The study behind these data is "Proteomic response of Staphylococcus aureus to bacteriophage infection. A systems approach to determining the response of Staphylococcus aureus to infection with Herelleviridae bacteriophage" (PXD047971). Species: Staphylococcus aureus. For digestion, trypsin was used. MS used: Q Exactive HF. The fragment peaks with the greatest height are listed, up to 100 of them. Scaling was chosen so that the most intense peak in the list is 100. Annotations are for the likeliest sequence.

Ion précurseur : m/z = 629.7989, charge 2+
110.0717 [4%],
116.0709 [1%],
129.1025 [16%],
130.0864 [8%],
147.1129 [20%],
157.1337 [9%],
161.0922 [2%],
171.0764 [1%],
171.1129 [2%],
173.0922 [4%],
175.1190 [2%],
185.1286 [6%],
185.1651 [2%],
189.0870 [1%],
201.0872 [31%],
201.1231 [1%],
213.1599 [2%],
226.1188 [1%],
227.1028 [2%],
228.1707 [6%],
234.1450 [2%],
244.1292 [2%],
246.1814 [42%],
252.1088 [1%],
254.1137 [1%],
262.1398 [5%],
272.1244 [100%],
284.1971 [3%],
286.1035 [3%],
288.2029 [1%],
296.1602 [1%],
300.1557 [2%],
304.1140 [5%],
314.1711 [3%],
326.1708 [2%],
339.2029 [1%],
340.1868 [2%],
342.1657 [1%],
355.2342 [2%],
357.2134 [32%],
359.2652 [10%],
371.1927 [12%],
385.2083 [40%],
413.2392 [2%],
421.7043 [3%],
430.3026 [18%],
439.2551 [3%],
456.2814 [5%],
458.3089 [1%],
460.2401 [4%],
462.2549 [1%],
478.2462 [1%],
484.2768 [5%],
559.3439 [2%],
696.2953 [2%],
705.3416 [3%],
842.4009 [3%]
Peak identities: 147.11: y(1) | 262.14: y(2) | 462.25: y(4) | 705.34: y(6) | 842.40: y(7) | 421.70: y(7)^2 | 478.25: y(8)^2 | 189.09: b(2) | 304.11: b(3) | 129.10: y(1)-H2O | 130.09: y(1)-NH3 | 244.13: y(2)-H2O | 357.21: y(3)-H2O | 171.08: b(2)-H2O | 286.10: b(3)-H2O | 161.09: a(2) | 110.07: imm H
Peptide: TSDIHNESIDK
Confidence: 99%
PTMs: none
Elemental formula: C51H83N15O22
Calculated mass: 1257.5837 Da
Precursor mass error: -0.4 ppm
Matched intensity: 24%
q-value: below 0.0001
Observed mass: 1257.583 Da
Order not shown by the fragments: T1-S2, N6-E7, S8-I9